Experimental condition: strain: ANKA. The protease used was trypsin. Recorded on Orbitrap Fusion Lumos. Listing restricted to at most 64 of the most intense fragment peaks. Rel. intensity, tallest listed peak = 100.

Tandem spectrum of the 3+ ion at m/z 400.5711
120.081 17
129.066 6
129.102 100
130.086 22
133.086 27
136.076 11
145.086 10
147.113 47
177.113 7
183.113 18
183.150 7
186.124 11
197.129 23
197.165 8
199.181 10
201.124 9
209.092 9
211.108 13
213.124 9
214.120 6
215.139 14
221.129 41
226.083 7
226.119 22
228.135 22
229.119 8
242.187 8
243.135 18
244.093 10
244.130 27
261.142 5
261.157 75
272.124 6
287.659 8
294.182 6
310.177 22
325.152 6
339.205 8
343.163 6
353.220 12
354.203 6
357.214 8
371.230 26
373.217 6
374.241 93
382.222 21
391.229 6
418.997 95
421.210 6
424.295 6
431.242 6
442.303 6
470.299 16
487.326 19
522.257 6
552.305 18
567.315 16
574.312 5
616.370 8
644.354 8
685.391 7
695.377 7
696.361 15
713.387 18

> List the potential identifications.
- KIEVNEILNK (0.99)

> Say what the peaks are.
147.113: y1, 261.157: y2, 374.241: y3, 487.326: y4, 616.370: y5, 242.187: b2, 371.230: b3, 470.299: b4, 713.387: b6, 129.102: y1-H2O, 130.086: y1-NH3, 244.130: y2-NH3, 357.214: y3-NH3, 353.220: b3-H2O, 354.203: b3-NH3, 177.113: b3-H2O^2+, 567.315: b5-NH3, 695.377: b6-H2O, 696.361: b6-NH3, 442.303: a4, 685.391: a6, 325.152: internal EVN-H2O, 343.163: internal EVN

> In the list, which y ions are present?
y1, y2, y3, y4 and y5.